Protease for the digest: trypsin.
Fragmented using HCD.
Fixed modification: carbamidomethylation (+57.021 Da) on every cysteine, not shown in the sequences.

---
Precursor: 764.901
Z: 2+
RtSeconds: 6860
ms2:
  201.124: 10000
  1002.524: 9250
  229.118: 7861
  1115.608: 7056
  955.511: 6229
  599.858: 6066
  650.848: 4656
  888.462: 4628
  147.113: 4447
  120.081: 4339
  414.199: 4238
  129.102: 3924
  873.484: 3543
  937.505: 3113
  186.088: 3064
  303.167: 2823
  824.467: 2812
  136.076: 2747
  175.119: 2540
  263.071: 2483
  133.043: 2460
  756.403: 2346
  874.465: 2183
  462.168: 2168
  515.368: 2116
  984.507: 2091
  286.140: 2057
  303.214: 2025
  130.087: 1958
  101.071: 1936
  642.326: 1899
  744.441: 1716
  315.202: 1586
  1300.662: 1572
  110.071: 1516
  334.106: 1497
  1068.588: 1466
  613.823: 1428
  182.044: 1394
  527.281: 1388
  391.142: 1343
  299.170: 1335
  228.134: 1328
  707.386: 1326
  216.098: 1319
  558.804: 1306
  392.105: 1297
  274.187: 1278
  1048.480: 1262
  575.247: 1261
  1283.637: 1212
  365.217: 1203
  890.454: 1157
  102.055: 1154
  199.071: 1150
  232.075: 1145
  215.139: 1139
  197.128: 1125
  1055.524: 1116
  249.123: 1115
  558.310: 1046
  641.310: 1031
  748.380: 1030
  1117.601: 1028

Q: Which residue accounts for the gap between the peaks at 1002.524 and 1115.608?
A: The observed gap, 113.084, agrees with the residue mass of leucine or isoleucine (L/I), 113.084.

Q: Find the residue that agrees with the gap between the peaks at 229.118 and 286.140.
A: The gap amounts to 57.022; the matching residue is glycine (G) at residue mass 57.021.

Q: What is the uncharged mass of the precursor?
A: It is 1527.787 Da, since (m/z − 1.00728) × 2 gives that value.

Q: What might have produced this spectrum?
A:
1. DLGQIEENDLVRK | 99%

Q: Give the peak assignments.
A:
147.113 y1
303.214 y2
515.368 y4
744.441 y6
873.484 y7
1002.524 y8
1115.608 y9
558.310 y9^2
650.848 y11^2
707.386 y12^2
229.118 b2
286.140 b3
414.199 b4
527.281 b5
129.102 y1-H2O
130.087 y1-NH3
984.507 y8-H2O
613.823 y10-NH3^2
201.124 a2
186.088 int GQ
299.170 int LGQ
101.071 imm(Q)
102.055 imm(E)

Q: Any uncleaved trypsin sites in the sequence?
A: Total missed: 1 (after R12).

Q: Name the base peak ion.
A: m/z 201.124 is identified as a2, representing the first 2 residues (DL), charge 1+, minus CO.